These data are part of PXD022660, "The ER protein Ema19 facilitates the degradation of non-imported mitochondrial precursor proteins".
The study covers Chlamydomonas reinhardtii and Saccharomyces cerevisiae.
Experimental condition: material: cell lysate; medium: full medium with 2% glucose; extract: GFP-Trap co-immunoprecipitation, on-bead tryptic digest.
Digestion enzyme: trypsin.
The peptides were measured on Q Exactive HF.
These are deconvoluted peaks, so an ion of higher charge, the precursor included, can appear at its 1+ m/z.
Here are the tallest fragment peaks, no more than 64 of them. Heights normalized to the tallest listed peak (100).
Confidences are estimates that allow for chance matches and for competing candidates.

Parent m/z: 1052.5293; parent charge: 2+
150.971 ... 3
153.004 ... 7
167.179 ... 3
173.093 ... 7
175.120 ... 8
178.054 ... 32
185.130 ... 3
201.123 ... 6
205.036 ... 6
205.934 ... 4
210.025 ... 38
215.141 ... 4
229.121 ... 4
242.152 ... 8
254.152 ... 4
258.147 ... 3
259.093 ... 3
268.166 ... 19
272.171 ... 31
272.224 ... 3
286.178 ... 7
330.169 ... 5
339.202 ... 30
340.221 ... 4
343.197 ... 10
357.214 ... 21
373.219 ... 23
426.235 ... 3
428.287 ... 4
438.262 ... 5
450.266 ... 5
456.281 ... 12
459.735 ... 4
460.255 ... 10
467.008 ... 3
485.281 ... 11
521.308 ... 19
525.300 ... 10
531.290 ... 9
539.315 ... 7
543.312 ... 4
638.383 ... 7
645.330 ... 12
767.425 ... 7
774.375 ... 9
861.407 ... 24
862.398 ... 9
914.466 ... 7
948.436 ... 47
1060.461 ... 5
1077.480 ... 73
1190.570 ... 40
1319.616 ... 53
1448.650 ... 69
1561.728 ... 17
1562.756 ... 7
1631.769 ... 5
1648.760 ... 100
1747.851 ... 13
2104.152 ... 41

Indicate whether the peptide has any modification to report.
The answer is no.

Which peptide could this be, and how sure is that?
ALTAVSLEEIESSENASTPR
Probability: 0.90

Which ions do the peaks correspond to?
[(173.09, "internal TA"), (175.12, "y1"), (185.13, "b2"), (201.12, "internal SL"), (215.14, "internal LT"), (258.15, "internal AVS"), (259.09, "internal EE"), (268.17, "b3-H2O"), (272.17, "y2"), (286.18, "b3"), (339.20, "b4-H2O"), (357.21, "b4"), (373.22, "y3"), (428.29, "a5"), (456.28, "b5"), (460.26, "y4"), (525.30, "b6-H2O"), (531.29, "y5"), (543.31, "b6"), (638.38, "b7-H2O"), (645.33, "y6"), (767.43, "b8-H2O"), (774.38, "y7"), (861.41, "y8"), (948.44, "y9"), (1060.46, "y10-NH3"), (1077.48, "y10"), (1190.57, "y11"), (1319.62, "y12"), (1448.65, "y13"), (1561.73, "y14"), (1631.77, "y15-NH3"), (1648.76, "y15"), (1747.85, "y16")]

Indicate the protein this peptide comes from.
ADP-ribosylation factor guanine nucleotide-exchange factor SEC7 (SEC7, P11075, Saccharomyces cerevisiae), residues 1292 to 1311.